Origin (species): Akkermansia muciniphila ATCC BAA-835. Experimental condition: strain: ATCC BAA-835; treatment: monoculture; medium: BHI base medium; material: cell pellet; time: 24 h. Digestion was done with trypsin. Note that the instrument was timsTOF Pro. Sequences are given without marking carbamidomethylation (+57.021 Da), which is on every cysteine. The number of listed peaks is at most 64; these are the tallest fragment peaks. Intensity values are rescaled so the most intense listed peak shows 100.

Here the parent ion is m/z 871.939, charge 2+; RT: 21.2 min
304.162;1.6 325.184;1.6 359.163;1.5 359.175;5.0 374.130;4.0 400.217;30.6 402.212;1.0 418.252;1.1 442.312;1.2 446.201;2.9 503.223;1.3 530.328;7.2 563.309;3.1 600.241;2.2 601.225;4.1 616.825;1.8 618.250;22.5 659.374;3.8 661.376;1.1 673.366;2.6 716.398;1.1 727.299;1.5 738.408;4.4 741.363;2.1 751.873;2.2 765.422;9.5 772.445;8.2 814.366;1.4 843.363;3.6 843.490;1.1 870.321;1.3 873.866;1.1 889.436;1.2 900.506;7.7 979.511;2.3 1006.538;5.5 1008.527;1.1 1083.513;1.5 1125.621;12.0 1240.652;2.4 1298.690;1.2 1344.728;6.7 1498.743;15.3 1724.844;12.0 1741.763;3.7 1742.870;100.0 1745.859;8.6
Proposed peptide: MLNSGDPQGALELLER [99%]
Modifications: none
Elemental formula: C73H123N21O26S
Matched intensity: 75%
Bond coverage: 11 of 15
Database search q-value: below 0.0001
From protein: Tetratricopeptide repeat protein (Amuc_1744, B2UMK6)
Organism: Akkermansia muciniphila
Peaks accounted for:
* 304.16 = y2
* 359.18 = b3
* 374.13 = NSGD internal
* 400.22 = y3-NH3
* 446.20 = b4
* 503.22 = b5
* 530.33 = y4
* 563.31 = y10²⁺
* 600.24 = b6-H2O
* 601.23 = b6-NH3
* 618.25 = b6
* 659.37 = y5
* 741.36 = y14-NH3²⁺
* 772.45 = y6
* 843.36 = b8
* 843.49 = y7
* 900.51 = y8
* 1125.62 = y10
* 1240.65 = y11
* 1498.74 = y14
* 1742.87 = parent